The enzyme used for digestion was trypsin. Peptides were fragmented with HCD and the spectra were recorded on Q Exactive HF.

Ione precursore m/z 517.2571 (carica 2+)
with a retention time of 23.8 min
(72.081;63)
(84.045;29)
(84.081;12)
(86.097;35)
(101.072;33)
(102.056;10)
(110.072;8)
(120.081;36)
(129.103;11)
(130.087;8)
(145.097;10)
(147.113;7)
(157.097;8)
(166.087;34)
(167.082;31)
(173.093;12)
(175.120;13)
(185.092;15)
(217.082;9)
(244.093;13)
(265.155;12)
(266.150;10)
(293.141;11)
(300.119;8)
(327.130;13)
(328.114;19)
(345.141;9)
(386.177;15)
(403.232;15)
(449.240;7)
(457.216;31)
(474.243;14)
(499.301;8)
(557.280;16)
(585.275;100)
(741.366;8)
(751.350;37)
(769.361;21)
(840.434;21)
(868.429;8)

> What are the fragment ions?
Imm-V = 72.081 | Imm-Q-17 = 84.045 | Imm-Q = 101.072 | Imm-F = 120.081 | int. PS-28 = 157.097 | y1 = 166.087 | int. PS-18 = 167.082 | int. PS = 185.092 | y2 = 265.155 | b5^2 = 293.141 | b3 = 386.177 | y4 = 449.240 | b4 = 457.216 | a5 = 557.280 | b5 = 585.275 | a7 = 741.366 | b7-18 = 751.350 | b7 = 769.361 | a8 = 840.434 | b8 = 868.429

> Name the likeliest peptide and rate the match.
RNDAQPSVF
ID confidence: 0.99
Competing matches: none

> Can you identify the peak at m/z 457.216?
m/z 457.216 is identified as b4, representing the first 4 residues (RNDA), charge 1+.

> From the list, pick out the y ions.
y1, y2 and y4.

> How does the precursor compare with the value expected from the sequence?
Error in ppm: +0.8 (calculated m/z 517.2567).

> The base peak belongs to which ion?
m/z: 585.275 | Ion: b5 | Description: the first 5 residues (RNDAQ), charge 1+